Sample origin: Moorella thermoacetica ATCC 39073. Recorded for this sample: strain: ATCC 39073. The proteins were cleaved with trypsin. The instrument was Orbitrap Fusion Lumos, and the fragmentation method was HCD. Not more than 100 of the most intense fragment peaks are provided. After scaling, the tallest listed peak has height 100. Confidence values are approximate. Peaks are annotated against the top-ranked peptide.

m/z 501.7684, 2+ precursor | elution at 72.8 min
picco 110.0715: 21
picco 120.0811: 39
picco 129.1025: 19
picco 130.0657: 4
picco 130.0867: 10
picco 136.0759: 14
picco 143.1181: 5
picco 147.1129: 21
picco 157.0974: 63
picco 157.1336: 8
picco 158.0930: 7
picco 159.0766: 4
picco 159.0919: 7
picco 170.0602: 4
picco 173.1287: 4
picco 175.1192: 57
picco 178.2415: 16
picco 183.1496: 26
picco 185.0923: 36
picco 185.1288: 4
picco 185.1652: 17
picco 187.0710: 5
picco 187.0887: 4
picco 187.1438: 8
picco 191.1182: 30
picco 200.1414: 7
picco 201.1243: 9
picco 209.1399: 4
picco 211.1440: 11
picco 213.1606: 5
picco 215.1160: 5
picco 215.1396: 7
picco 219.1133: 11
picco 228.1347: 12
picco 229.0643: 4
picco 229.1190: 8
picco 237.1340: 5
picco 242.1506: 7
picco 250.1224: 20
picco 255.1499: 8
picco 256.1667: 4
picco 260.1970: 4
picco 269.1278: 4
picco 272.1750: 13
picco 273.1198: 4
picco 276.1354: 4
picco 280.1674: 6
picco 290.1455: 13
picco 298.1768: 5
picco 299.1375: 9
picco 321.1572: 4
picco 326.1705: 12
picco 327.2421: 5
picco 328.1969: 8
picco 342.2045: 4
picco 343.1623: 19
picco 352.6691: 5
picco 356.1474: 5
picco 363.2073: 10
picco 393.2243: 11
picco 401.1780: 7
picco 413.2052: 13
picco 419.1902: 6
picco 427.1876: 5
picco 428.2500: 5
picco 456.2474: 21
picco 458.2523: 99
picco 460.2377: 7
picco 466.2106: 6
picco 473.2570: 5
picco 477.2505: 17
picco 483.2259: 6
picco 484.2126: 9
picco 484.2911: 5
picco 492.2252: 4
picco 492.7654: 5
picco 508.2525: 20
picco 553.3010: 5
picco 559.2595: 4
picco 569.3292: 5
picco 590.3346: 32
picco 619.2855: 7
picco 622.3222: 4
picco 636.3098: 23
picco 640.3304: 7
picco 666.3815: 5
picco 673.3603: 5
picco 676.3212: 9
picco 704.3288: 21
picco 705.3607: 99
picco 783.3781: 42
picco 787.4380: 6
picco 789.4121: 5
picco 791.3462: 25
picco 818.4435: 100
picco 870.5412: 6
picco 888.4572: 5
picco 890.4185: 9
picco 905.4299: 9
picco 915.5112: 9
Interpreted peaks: y1 +K at 147.1129, y2 +C at 250.1224, y3 +I at 363.2073, y4 +N at 477.2505, y5 +I at 590.3346, y6 +D at 705.3607, y7 +L at 818.4435, y8²⁺ +P at 458.2523, b2 +SP at 185.0923, b3 +L at 298.1768, b4 +D at 413.2052, b6 +IN at 640.3304, y1-H2O at 129.1025, y1-NH3 at 130.0867, b3-H2O at 280.1674, b6-H2O at 622.3222, a2 at 157.0974, parent-H2O²⁺ at 492.7654, internal-PL-CO at 183.1496, internal-IN-CO at 200.1414, internal-LD-CO at 201.1243, internal-PL at 211.1440, internal-IN at 228.1347, internal-LD at 229.1190, internal-PLD at 326.1705, internal-LDI at 342.2045, internal-DIN at 343.1623, internal-LDIN at 456.2474, internal-PLDIN at 553.3010, internal-PLDINI at 666.3815
Assignment: SPLDINICK 99%
PTMs: none
Molecular formula: C43H75N11O14S
Theoretical neutral mass: 1001.5216 Da
Matched intensity: 51%
Bonds covered: 8 of 8
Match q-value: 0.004
Species: Moorella thermoacetica
Precursor neutral mass: 1001.522 Da
Order taken from the database: none